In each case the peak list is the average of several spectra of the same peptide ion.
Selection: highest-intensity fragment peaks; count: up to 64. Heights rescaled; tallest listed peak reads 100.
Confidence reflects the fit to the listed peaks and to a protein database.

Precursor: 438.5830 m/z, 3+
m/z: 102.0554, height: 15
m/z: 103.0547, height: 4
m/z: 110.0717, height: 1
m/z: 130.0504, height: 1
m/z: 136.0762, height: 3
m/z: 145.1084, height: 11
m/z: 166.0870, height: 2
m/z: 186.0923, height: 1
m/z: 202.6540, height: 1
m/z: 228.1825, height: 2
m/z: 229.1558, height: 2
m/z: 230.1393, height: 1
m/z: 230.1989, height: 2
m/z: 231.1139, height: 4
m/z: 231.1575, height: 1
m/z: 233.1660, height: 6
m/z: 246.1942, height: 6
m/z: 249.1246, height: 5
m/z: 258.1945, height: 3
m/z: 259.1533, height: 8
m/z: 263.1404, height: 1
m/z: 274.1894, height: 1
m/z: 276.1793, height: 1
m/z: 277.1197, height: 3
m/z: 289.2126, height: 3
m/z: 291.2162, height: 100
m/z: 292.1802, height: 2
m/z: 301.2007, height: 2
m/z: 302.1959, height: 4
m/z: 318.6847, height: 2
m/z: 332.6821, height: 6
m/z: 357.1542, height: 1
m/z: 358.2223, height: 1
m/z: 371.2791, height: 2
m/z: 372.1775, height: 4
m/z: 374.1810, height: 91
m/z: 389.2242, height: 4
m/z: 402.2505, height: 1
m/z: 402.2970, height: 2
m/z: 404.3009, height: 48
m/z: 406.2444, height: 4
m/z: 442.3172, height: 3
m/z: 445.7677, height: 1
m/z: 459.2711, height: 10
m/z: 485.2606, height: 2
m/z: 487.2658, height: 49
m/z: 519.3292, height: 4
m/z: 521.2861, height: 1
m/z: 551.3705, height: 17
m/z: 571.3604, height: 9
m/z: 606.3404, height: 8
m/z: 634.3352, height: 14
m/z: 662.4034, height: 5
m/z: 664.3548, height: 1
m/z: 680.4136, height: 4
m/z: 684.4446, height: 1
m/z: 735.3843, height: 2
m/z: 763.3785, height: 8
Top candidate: (itraq4)-NDLFEFLK(itraq4), 0.99
Formula: C57[13C]6H96N12[15N]2O16; Calculated monoisotopic mass: 1312.7271 Da; Share of listed intensity explained: 80%; Bond coverage: 7 of 7
Fragment matches: {"Imm-E": 102.0554, "whole tag": 145.1084, "y2²⁺": 202.6540, "a1": 231.1575, "internal FE-CO": 249.1246, "b1": 259.1533, "y1-NH3": 274.1894, "internal FE": 277.1197, "y1": 291.2162, "b2-NH3": 357.1542, "b2": 374.1810, "y2": 404.3009, "a3": 459.2711, "b3": 487.2658, "y3": 551.3705, "a4": 606.3404, "b4": 634.3352, "y4-H2O": 662.4034, "y4": 680.4136, "a5": 735.3843, "b5": 763.3785}

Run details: Derived from Plasmodium falciparum. Fragmentation: HCD.